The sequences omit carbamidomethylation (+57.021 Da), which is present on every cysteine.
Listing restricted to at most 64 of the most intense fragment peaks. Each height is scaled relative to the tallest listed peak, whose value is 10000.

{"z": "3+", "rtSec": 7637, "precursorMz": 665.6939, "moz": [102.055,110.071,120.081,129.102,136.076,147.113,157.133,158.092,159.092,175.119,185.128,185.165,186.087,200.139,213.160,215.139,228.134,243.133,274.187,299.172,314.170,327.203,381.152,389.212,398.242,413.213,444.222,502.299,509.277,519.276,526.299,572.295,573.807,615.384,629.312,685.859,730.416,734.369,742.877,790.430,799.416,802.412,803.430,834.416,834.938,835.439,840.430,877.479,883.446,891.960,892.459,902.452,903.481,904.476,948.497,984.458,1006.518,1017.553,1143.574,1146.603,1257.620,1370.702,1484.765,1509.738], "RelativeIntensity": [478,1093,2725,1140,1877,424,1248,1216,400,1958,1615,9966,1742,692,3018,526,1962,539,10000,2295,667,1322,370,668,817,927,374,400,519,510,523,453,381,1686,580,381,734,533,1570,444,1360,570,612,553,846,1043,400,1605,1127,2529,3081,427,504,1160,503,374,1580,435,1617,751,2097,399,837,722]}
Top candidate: VINAININHEFDLLDVR
Reliability: near certain
Modifications: none; Monoisotopic mass: 1994.0585 Da; Precursor mass error: +0.7 ppm; Source protein: Beta-1,4-mannosyl-glycoprotein 4-beta-N-acetylglucosaminyltransferase (Mgat3, Q10470); Taxon: Mus musculus
Fragment assignments:
mz,ion
175.12,y1
274.19,y2
389.21,y3
502.30,y4
615.38,y5
730.42,y6
877.48,y7
1006.52,y8
1143.57,y9
572.30,y9^2
1257.62,y10
629.31,y10^2
1370.70,y11
685.86,y11^2
1484.77,y12
742.88,y12^2
799.42,y13^2
834.94,y14^2
891.96,y15^2
948.50,y16^2
213.16,b2
327.20,b3
398.24,b4
158.09,y1-NH3
734.37,y12-NH3^2
883.45,y15-NH3^2
902.45,b16-NH3^2
185.17,a2
157.13,int. AI-CO
185.13,int. AI
186.09,int. NA
200.14,int. IN-CO
228.13,int. IN
299.17,int. INA
381.15,int. NHE
413.21,int. NAIN
102.06,immonium E
110.07,immonium H
120.08,immonium F
835.44,y14^2 iso1
892.46,y15^2 iso1

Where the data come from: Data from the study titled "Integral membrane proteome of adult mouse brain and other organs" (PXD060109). The sample was prepared from Mus musculus. Sample details: genotype: wild type; material: intestine; extract: integral membrane fraction (carbonate-extracted); time: adult. The sample was digested using trypsin.